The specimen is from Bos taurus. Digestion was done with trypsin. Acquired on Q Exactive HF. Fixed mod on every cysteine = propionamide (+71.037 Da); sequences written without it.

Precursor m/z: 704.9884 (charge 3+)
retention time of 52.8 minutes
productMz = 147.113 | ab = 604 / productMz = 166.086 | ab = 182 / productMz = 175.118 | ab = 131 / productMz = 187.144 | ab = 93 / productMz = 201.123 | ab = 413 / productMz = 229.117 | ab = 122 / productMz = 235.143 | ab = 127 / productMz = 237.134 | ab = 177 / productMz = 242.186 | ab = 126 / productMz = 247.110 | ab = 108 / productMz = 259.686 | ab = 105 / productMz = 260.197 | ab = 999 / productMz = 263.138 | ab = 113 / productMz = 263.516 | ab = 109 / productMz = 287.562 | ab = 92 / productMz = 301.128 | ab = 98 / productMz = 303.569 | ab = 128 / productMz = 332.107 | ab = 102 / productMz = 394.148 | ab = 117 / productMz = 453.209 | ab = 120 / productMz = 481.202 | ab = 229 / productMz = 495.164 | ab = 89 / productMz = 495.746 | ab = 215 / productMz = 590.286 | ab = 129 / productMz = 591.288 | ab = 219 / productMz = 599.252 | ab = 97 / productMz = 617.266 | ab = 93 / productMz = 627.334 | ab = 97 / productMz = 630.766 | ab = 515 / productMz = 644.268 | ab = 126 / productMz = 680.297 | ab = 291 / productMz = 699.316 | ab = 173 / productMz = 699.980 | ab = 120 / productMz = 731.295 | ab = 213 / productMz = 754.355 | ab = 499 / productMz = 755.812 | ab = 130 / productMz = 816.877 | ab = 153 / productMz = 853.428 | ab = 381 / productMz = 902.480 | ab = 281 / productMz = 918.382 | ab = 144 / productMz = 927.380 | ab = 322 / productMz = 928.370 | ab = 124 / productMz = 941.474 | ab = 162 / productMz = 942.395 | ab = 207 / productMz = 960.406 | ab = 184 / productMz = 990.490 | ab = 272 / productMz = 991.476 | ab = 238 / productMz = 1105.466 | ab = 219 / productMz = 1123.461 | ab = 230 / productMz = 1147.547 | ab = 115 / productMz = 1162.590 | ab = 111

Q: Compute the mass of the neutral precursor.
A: (m/z − 1.00728) × 3 = 2111.943 Da.

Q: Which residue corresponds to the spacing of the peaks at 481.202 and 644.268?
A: The residue matching the gap of 163.066 is tyrosine (Y), residue mass 163.063.

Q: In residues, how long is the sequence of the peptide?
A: The peptide is 17 residues long.

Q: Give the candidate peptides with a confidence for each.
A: DLDHYTNTYHVYSEDLK 0.99

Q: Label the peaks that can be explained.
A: y1 at 147.11, a2 at 201.12, b2 at 229.12, VY-CO internal at 235.14, HV internal at 237.13, y2-H2O at 242.19, y2 at 260.20, VY internal at 263.14, HY internal at 301.13, SED internal at 332.11, a4 at 453.21, b4 at 481.20, y8++ at 495.75, y5 at 591.29, b10++ at 630.77, b5 at 644.27, b11++ at 680.30, prec-NH3+++ at 699.32, y6 at 754.36, y13++ at 816.88, y7 at 853.43, b15-H2O++ at 918.38, b15++ at 927.38, b8-H2O at 942.40, b8 at 960.41, y8 at 990.49, b9-H2O at 1105.47, b9 at 1123.46

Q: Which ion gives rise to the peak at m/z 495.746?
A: For m/z 495.746, the assignment is y8++: the last 8 residues (HVYSEDLK), charge 2+.

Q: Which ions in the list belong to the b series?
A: b2, b4, b5, b8, b9, b10, b11 and b15.

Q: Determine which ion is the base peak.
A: The ion y2 gives the peak at m/z 260.197; it corresponds to the last 2 residues (LK), charge 1+.